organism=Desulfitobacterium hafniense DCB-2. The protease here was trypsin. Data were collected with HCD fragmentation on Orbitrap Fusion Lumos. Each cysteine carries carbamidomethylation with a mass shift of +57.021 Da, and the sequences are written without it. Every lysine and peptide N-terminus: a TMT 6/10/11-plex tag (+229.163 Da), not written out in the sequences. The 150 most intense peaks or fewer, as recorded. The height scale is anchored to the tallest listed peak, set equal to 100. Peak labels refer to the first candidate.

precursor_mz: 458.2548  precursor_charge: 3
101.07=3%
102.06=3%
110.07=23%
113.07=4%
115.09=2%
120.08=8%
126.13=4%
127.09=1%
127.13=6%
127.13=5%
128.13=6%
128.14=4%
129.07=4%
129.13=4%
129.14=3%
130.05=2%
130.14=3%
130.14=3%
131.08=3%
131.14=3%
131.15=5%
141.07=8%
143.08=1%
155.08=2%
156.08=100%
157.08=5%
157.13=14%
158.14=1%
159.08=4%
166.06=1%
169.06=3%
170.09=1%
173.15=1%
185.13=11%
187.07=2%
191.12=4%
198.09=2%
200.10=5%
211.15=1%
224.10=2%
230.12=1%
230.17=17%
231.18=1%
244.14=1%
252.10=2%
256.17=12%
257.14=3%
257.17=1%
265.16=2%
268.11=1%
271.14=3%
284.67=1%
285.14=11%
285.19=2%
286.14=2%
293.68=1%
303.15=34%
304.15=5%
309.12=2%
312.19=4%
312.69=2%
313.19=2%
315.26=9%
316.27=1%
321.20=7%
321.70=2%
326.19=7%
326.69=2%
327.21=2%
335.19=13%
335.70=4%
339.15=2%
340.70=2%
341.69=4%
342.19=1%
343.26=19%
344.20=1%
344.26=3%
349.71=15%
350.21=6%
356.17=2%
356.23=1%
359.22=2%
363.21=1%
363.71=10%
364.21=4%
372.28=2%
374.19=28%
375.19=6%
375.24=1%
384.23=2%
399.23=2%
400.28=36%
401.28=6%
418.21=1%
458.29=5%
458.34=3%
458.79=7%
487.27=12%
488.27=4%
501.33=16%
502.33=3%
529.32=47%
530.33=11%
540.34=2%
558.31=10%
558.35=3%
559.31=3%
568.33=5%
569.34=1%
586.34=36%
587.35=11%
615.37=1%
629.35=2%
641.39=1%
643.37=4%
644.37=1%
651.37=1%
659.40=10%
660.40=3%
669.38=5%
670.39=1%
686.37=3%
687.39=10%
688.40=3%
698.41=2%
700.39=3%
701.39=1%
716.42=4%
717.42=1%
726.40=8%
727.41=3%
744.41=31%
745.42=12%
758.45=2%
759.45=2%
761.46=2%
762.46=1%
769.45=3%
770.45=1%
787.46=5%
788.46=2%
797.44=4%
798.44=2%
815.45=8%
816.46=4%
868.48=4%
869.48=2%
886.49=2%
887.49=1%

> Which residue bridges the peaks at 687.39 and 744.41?
The spacing comes out at 57.02. That corresponds to glycine (G), residue mass 57.02.

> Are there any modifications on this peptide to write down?
None.

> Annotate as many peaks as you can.
| m/z | ion |
|---|---|
| 156.08 | y1+ |
| 303.15 | y2+ |
| 374.19 | y3+ |
| 487.27 | y4+ |
| 244.14 | y4++ |
| 558.31 | y5+ |
| 629.35 | y6+ |
| 686.37 | y7+ |
| 343.26 | b1+ |
| 400.28 | b2+ |
| 529.32 | b3+ |
| 586.34 | b4+ |
| 687.39 | b5+ |
| 744.41 | b6+ |
| 815.45 | b7+ |
| 886.49 | b8+ |
| 285.14 | y2-H2O+ |
| 356.17 | y3-H2O+ |
| 568.33 | b4-H2O+ |
| 669.38 | b5-H2O+ |
| 726.40 | b6-H2O+ |
| 797.44 | b7-H2O+ |
| 868.48 | b8-H2O+ |
| 315.26 | a1+ |
| 372.28 | a2+ |
| 501.33 | a3+ |
| 558.35 | a4+ |
| 659.40 | a5+ |
| 716.42 | a6+ |
| 787.46 | a7+ |
| 101.07 | int GA-CO |
| 115.09 | int AA-CO |
| 129.07 | int GA |
| 131.08 | int GT-CO |
| 141.07 | int GT-H2O |
| 143.08 | int AA |
| 157.13 | int AI-CO |
| 159.08 | int GT |
| 169.06 | int GE-H2O |
| 185.13 | int AI |
| 187.07 | int GE |
| 200.10 | int GAA |
| 230.12 | int TGA |
| 256.17 | int AAI |
| 313.19 | int GAAI |
| 327.21 | int AAIA |
| 102.06 | immonium E |
| 110.07 | immonium H |
| 120.08 | immonium F |
| 230.17 | whole tag |
| 126.13 | reporter |
| 127.13 | reporter |
| 127.13 | reporter |
| 128.13 | reporter |
| 128.14 | reporter |
| 129.13 | reporter |
| 129.14 | reporter |
| 130.14 | reporter |
| 130.14 | reporter |
| 131.14 | reporter |
| 131.15 | reporter |
| 157.08 | y1+ isotope |
| 158.14 | int AI-CO isotope |
| 231.18 | whole tag isotope |
| 257.17 | int AAI isotope |
| 286.14 | y2-H2O+ isotope |
| 304.15 | y2+ isotope |
| 316.27 | a1+ isotope |
| 344.26 | b1+ isotope |
| 375.19 | y3+ isotope |
| 401.28 | b2+ isotope |
| 488.27 | y4+ isotope |
| 502.33 | a3+ isotope |
| 530.33 | b3+ isotope |
| 559.31 | y5+ isotope |
| 569.34 | b4-H2O+ isotope |
| 587.35 | b4+ isotope |
| 660.40 | a5+ isotope |
| 670.39 | b5-H2O+ isotope |
| 688.40 | b5+ isotope |
| 717.42 | a6+ isotope |
| 727.41 | b6-H2O+ isotope |
| 745.42 | b6+ isotope |
| 788.46 | a7+ isotope |
| 798.44 | b7-H2O+ isotope |
| 816.46 | b7+ isotope |
| 869.48 | b8-H2O+ isotope |
| 887.49 | b8+ isotope |

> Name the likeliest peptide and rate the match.
LGEGTGAAIAFH
Certainty: confident, 99%

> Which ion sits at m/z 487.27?
m/z 487.27 corresponds to y4+, i.e. the last 4 residues (IAFH), charge 1+.